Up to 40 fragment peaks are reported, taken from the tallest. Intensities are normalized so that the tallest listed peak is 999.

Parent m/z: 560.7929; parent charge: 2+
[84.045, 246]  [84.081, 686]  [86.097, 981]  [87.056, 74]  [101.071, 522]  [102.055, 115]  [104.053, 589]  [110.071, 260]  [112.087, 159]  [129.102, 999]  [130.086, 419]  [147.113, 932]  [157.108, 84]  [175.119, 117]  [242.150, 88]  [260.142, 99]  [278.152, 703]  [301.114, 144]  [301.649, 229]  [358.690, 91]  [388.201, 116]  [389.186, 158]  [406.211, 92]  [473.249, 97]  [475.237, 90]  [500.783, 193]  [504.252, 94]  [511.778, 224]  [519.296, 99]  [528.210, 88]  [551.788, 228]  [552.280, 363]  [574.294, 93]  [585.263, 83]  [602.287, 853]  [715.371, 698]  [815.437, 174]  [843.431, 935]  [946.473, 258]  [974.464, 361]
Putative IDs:
* RTSQEIQMK (0.50)
* RTSQELQMK (0.50)
Leucine and isoleucine cannot be told apart here.
Labelled peaks for the first candidate: 84.05 = immonium E-H2O, 84.08 = immonium K-NH3, 86.10 = immonium L/I, 101.07 = immonium Q, 102.06 = immonium E, 104.05 = immonium M, 112.09 = immonium R-NH3, 129.10 = y1-H2O, 130.09 = y1-NH3, 147.11 = y1, 242.15 = int(IQ), 260.14 = y2-H2O, 278.15 = y2, 301.65 = b5++, 388.20 = y3-H2O, 389.19 = y3-NH3, 406.21 = y3, 473.25 = b4, 519.30 = y4, 551.79 = precursor-H2O++, 552.28 = precursor-NH3++, 574.29 = a5, 585.26 = b5-NH3, 602.29 = b5, 715.37 = b6, 815.44 = a7, 843.43 = b7, 946.47 = y8-H2O, 974.46 = b8

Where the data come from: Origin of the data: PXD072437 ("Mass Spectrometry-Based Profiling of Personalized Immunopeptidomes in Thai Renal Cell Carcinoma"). Species of origin: Homo sapiens. Sample details: material: kidney tumour tissue; clinical group: renal cell carcinoma; extract: HLA class I immunopeptides (W6/32 immunoprecipitation); fraction: 10. The samples were not digested with a protease. Measured on Q Exactive HF.